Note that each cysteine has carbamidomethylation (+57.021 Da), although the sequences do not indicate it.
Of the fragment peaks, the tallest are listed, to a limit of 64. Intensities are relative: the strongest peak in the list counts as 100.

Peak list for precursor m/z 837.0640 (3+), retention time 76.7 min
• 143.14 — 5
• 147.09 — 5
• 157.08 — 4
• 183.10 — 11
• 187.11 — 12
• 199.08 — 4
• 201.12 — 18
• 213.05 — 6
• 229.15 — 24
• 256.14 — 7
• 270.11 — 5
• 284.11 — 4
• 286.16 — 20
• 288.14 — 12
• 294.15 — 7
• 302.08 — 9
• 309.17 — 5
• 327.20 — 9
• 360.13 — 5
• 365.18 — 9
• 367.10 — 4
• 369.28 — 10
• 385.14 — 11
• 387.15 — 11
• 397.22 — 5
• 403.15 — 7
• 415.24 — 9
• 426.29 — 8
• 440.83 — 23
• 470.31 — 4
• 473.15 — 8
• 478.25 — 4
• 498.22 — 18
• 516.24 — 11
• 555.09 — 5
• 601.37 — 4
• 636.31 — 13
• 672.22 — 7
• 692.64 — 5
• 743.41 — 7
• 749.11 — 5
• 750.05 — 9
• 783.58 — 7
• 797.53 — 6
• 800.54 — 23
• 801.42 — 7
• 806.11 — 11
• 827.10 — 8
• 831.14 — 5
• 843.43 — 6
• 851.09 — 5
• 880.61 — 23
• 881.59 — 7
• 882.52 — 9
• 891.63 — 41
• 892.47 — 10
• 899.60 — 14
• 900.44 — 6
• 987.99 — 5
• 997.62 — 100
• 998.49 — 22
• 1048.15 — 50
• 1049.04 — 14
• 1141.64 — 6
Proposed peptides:
1) LDGETPDERPSSDTEPFSALAFK (prob. 99%)
PTMs: none
Monoisotopic mass: 2508.1656 Da
Precursor error: +1.8 ppm
Intensity explained: 56%
Bond coverage: 14 of 22
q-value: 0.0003
From protein: Elongation factor G (fusA, A0A147J999)
Precursor neutral mass: 2508.170 Da
Stretches of unproven order: L1-D2, P6-D7, P10-E15, S18-A19
Matched peaks:
147.09  y1
294.15  y2
365.18  y3
183.10  y3^2
478.25  y4
636.31  y6
783.58  y7
880.61  y8
440.83  y8^2
749.11  y14^2
827.10  y15^2
891.63  y16^2
997.62  y18^2
1048.15  y19^2
229.15  b2
286.16  b3
415.24  b4
516.24  b5
882.52  y16-H2O^2
397.22  b4-H2O
498.22  b5-H2O
201.12  a2
881.59  y8 M+1

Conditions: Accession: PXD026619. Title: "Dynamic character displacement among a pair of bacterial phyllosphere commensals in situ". Species listed for the study: Rhizobium sp. Leaf68 and Sphingomonas sp. Leaf257. The digest was prepared with trypsin. Tandem mass spectra were obtained on Orbitrap Fusion by means of HCD fragmentation. MS2 resolution: low (0.5 m/z tolerance).